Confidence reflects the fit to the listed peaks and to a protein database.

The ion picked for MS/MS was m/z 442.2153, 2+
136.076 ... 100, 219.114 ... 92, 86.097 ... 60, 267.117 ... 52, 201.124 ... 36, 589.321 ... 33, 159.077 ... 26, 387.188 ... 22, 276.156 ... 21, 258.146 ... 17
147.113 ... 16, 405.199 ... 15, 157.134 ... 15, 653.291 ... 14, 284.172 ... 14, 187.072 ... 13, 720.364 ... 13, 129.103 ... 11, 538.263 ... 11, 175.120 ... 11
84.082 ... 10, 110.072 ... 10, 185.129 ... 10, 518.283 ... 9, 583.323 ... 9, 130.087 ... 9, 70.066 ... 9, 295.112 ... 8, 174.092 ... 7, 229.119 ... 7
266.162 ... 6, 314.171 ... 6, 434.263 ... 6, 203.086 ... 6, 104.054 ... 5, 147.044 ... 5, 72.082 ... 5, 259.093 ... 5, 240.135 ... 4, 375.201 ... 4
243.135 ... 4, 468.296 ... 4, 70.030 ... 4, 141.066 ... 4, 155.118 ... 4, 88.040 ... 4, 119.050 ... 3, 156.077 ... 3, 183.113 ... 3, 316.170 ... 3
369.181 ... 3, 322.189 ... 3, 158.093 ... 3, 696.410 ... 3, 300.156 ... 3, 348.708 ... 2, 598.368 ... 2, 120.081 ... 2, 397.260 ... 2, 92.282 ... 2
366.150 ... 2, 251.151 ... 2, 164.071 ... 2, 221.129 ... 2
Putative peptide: YMAIEEK (prob. 99%)
PTMs: none
Molecular formula: C39H62N8O13S
Mass error: +0.4 ppm
Explained intensity: 57%
Bonds covered: 6 of 6
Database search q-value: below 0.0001
Precursor neutral mass: 882.416 Da
Order not fixed by the main ion series: none
Interpreted peaks:
imm(Y): 136.076
imm(L/I): 86.097
a2: 267.117
y5: 589.321
y3-H2O: 387.188
y2: 276.156
y2-H2O: 258.146
y1: 147.113
y3: 405.199
internal AI-CO: 157.134
y6: 720.364
y1-H2O: 129.103
imm(K-NH3): 84.082
internal AI: 185.129
y4: 518.283
y1-NH3: 130.087
b2: 295.112
internal AIE: 314.171
internal MA: 203.086
imm(M): 104.054
internal EE: 259.093
internal IE: 243.135
internal MAI: 316.170
b3: 366.150

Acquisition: Species sampled: Fusarium graminearum. Conditions of this sample: extract: stress granule-enriched fraction. The sample was digested using trypsin. Mass spectrometer: Q Exactive.